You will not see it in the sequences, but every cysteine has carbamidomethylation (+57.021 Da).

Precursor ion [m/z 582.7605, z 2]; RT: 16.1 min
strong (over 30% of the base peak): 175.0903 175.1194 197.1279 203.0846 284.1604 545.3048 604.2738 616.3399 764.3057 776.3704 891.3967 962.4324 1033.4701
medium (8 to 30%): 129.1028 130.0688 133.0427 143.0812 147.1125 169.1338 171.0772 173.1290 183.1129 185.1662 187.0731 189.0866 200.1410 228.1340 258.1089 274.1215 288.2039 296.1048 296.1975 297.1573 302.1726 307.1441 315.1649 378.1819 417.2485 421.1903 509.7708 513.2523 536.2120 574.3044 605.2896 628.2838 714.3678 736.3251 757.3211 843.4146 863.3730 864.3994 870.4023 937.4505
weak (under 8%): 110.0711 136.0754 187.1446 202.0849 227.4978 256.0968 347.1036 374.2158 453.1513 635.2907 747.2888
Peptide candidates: {"MAADCAQELR": 0.99}
Mods: only the fixed ones; Calculated mass: 1163.5063 Da; Bond coverage: 9 of 9; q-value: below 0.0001; Protein match: Dehydrogenase/reductase (SDR family) member 1 (DHRS1, Q2KIS4); Species: Bos taurus; Neutral mass: 1163.506 Da; Order not shown by the fragments: none
Peak labels: 175.1194 is y1, 288.2039 is y2, 417.2485 is y3, 545.3048 is y4, 616.3399 is y5, 776.3704 is y6, 891.3967 is y7, 962.4324 is y8, 1033.4701 is y9, 203.0846 is b2, 274.1215 is b3, 175.0903 is a2, 143.0812 is int(AA), 187.0731 is int(AD), 258.1089 is int(QE), 347.1036 is int(ADC), 133.0427 is imm(C(cam))

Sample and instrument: The sample was obtained from Bos taurus. Recorded for this sample: strain: Holstein; material: rumen epithelium. Peptides were produced with trypsin as the protease. Fragment spectra were generated by HCD and measured on Q Exactive HF.